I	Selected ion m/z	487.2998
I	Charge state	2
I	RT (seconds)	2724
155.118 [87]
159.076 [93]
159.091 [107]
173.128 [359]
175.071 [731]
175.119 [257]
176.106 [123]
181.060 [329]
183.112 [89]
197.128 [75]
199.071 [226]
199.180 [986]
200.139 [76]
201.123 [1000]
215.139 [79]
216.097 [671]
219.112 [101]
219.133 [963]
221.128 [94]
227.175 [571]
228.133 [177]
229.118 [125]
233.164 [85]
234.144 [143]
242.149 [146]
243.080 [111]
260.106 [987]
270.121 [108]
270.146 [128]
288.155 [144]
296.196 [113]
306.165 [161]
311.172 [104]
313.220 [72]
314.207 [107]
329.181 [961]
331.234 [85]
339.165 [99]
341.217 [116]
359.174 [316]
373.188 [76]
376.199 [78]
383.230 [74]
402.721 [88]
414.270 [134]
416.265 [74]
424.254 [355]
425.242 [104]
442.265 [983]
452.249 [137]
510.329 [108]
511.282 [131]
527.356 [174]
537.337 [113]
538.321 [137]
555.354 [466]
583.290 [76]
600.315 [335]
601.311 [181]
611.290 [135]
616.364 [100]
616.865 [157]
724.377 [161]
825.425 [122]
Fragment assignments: 219.133 (y2), 306.165 (y3), 227.175 (b2), 314.207 (b3), 442.265 (b4), 555.354 (b5), 201.123 (y2-H2O), 288.155 (y3-H2O), 296.196 (b3-H2O), 424.254 (b4-H2O), 425.242 (b4-NH3), 537.337 (b5-H2O), 538.321 (b5-NH3), 199.180 (a2), 414.270 (a4), 527.356 (a5), 311.172 (int. ISQ-H2O), 329.181 (int. ISQ)
Match: LISQIISSL, near certain
Calculated monoisotopic mass: 972.5855 Da
Error: -0.5 ppm
Observed mass: 972.585 Da
Termini: one end was not made by the enzyme

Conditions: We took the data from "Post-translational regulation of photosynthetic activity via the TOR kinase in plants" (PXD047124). The origin of the sample is Nicotiana benthamiana. Sample conditions: material: leaf; treatment: AZD-8055 (TOR inhibitor); dose: 10 µM. Proteolytic enzyme: trypsin. Peptides were fragmented with HCD and the spectra were recorded on Q Exactive.